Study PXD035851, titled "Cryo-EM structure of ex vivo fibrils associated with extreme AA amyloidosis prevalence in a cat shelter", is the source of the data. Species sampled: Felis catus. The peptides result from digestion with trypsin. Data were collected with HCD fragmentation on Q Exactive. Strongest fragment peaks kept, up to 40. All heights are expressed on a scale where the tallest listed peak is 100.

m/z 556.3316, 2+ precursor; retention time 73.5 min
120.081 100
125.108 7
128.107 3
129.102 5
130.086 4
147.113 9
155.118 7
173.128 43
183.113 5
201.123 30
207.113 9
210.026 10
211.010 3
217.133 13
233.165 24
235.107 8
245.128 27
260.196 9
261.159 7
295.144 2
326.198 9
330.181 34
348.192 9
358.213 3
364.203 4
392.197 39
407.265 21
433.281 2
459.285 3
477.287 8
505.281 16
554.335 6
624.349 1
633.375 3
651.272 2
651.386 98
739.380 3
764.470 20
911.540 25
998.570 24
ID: LSFLPFFLK (0.99)
Theoretical neutral mass: 1110.6478 Da
Mass error: +0.8 ppm
Source protein: Dihydrolipoamide acetyltransferase component of pyruvate dehydrogenase complex (DBT, A0ABI7YYP4)
Measured neutral mass: 1110.649 Da
Stretches of unproven order: none
Assignments:
120.081  imm F
651.386  y5
173.128  a2
392.197  PFF internal
330.181  b3-H2O
201.123  b2
245.128  PF internal
911.540  y7
998.570  y8
233.165  FL-CO internal
407.265  y3
764.470  y6
505.281  FLPF internal
217.133  PF-CO internal
260.196  y2
147.113  y1
326.198  y5++
348.192  b3
207.113  SF-CO internal
235.107  SF internal
261.159  FL internal
554.335  y4
129.102  y1-H2O
183.113  b2-H2O
130.086  y1-NH3
358.213  FLP internal
295.144  FF internal